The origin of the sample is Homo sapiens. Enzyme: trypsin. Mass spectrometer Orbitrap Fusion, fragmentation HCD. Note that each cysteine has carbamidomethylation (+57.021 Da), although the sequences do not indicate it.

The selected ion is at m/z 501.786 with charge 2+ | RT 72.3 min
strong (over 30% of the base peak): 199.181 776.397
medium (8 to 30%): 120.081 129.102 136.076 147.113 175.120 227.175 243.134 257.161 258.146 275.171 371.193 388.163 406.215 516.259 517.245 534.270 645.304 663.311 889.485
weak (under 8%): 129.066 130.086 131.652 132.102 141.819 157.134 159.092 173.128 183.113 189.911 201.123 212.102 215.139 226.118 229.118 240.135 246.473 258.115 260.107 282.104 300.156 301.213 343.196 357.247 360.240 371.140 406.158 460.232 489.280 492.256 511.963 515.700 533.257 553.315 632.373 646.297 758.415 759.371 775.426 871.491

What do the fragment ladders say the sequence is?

At charge 2+, a precursor m/z of 501.786 gives a neutral mass of 1001.557 Da.

Stepping through the y ions from the C-terminus, beginning from water plus a proton (19.018):
y1 147.113: +128.095 = K
y2 275.171: +128.058 = Q
y3 406.215: +131.044 = M
y4 534.270: +128.055 = Q
y5 663.311: +129.041 = E
y6 776.397: +113.086 = L/I
y7 889.485: +113.088 = L/I
MH+ minus the last y ion: 113.08 = L/I

The peptide in the match is LILEQMQK, at 1001.558 Da by calculation. Caveat: nothing in these steps tells L from I.

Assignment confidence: 99%
Peak identities: y1-H2O = 129.102, y1-NH3 = 130.086, y1 = 147.113, a2 = 199.181, LE-CO internal = 215.139, b2 = 227.175, LE internal = 243.134, y2-H2O = 257.161, y2-NH3 = 258.146, QM internal = 260.107, y2 = 275.171, LEQ internal = 371.193, QMQ internal = 388.163, y3 = 406.215, y4-H2O = 516.259, y4-NH3 = 517.245, y4 = 534.270, y5-H2O = 645.304, y5 = 663.311, y6-NH3 = 759.371, y6 = 776.397, y7 = 889.485